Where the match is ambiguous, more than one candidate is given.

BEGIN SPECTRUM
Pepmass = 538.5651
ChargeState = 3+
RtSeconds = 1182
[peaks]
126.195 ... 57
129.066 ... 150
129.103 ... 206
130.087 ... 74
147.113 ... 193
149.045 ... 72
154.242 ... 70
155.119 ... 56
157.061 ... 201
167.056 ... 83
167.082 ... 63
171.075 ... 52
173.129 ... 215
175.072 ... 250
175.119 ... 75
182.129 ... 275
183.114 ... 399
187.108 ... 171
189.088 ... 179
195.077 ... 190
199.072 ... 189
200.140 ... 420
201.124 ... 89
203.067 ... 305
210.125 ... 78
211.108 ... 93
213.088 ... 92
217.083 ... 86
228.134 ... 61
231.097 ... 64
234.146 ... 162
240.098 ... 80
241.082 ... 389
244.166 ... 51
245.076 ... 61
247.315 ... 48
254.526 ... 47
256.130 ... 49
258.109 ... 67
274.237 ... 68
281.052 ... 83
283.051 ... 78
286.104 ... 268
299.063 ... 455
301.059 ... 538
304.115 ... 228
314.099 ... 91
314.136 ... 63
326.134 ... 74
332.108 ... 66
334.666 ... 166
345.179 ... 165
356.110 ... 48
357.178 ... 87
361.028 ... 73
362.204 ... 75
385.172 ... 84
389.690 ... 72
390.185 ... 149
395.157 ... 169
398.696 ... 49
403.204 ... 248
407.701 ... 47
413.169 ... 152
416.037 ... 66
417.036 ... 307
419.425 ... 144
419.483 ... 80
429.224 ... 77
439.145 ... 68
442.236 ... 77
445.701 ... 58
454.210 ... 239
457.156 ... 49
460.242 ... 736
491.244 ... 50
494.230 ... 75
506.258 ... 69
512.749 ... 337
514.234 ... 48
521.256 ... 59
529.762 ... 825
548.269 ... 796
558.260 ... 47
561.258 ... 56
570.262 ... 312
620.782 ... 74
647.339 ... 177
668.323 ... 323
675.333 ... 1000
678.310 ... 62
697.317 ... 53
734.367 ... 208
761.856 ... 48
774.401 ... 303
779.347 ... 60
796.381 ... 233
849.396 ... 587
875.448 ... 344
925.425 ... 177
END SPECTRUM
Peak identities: 175.119 [y1 +R]; 403.204 [y3 +NN]; 668.323 [y5 +HQ]; 334.666 [y5^2]; 796.381 [y6 +Q]; 398.696 [y6^2]; 925.425 [y7 +E]; 512.749 [y8^2 +V]; 570.262 [y9^2 +D]; 620.782 [y10^2 +T]; 678.310 [y11^2 +D]; 514.234 [y4-17]; 779.347 [y6-17]; 390.185 [y6-17^2]; 454.210 [y7-18^2]; 561.258 [y9-18^2]; 241.082 [b2-18]; 356.110 [b3-18]; 457.156 [b4-18]; 231.097 [a2]
First choice: EEDTDVEQHQNNR, 0.99
PTMs: none
Elemental formula: C62H96N22O29
Calculated mass: 1612.6714 Da
Precursor error: +1.3 ppm
Explained intensity: 18%
Bonds covered: 9 of 12
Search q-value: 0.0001
From protein: LD30155p (lost, Q9VN21)
Taxon: Drosophila melanogaster
Precursor neutral mass: 1612.673 Da
Stretches of unproven order: H9-Q10
Probably co-isolated: QVDSVGEQSK (2+), giving 147.113 [y1]; 228.134 [b2]; 234.146 [y2]; 362.204 [y3]; 491.244 [y4]; 548.269 [y5]; 647.339 [y6]; 734.367 [y7]; 849.396 [y8]

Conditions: Biological source: Drosophila melanogaster. The sample: material: flight muscle. Proteins were subjected to digestion with trypsin. Precursors were fragmented using HCD; instrument: Q Exactive HF.